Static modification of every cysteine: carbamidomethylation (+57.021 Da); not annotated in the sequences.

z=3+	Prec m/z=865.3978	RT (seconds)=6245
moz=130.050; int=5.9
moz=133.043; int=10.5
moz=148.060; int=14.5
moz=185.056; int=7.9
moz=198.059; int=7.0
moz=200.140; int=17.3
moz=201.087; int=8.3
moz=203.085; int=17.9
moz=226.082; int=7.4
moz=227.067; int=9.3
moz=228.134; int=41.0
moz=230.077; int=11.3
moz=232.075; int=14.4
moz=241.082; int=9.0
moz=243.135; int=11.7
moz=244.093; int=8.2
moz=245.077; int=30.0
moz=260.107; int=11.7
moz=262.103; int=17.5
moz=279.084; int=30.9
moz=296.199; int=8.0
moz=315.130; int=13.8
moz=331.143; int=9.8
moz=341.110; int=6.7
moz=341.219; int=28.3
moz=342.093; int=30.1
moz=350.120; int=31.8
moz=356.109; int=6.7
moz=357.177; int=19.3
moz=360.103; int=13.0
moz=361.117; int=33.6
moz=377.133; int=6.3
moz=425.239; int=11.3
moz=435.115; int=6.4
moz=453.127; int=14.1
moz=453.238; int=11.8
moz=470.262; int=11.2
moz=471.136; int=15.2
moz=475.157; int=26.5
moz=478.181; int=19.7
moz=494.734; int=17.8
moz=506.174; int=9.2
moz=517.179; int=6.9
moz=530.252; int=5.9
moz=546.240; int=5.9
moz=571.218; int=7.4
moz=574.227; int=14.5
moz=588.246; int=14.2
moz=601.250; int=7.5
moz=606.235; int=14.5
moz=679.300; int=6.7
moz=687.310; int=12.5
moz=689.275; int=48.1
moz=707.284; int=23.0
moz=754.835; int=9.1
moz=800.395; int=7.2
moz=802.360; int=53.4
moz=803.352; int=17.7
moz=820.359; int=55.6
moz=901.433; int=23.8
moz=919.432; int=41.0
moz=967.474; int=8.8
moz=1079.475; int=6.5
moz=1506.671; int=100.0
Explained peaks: y1+ +E = 148.06, y2+ +N = 262.10, y3+ +D = 377.13, y4+ +E = 506.17, b2+ +M[Oxidation]M = 279.08, b3+ +A = 350.12, b4+ +Q = 478.18, b5+ +Q = 606.24, b6+ +T = 707.28, b7+ +I = 820.36, b8+ +V = 919.43, b9+ +C = 1079.48, b13+ = 1506.67, y1-H2O+ = 130.05, y2-H2O+ = 244.09, y2-NH3+ = 245.08, y3-NH3+ = 360.10, b6-H2O+ = 689.28, b7-H2O+ = 802.36, b7-NH3+ = 803.35, b8-H2O+ = 901.43, internal NI-CO = 200.14, internal AE = 201.09, internal MA = 203.09, internal NI = 228.13, internal DN = 230.08, internal CA = 232.08, internal LE = 243.14, internal VC = 260.11, internal AEN = 315.13, internal MAQ = 331.14, internal NII = 341.22, internal ENI = 357.18, internal CAE = 361.12, internal ENII = 470.26, internal CAEN = 475.16, imm C(cam) = 133.04
Hits: {"M[Oxidation]MAQQTIVCAENIILNLEEDNE": 0.80, "MM[Oxidation]AQQTIVCAENIILNLEEDNE": 0.15}
The fragments leave the site open.
From protein: Protein kinase, putative (PF3D7_0321400, C0H482)
Species: Plasmodium falciparum
Measured neutral mass: 2593.172 Da

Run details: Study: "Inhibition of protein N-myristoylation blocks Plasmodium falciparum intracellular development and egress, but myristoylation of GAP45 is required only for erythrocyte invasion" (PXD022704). The specimen is from Plasmodium falciparum 3D7. Saponin-lysed parasites; YnMyr-labelled proteins clicked to AzTB biotin, neutravidin-enriched, reduced, alkylated, on-bead trypsin digested, StageTip desalted; nanoLC C18 50 cm, Q Exactive DDA HCD, label-free quantification. Conditions of this sample: strain: 3D7; material: schizont-stage parasites (saponin-lysed infected erythrocytes); treatment: vehicle (DMSO); time: 11 hours labelling, 34 to 45 hours post-invasion; medium: RPMI 1640 with Albumax II; extract: YnMyr-labelled proteins, neutravidin enriched. The proteins had been digested by trypsin. Instrument: Q Exactive.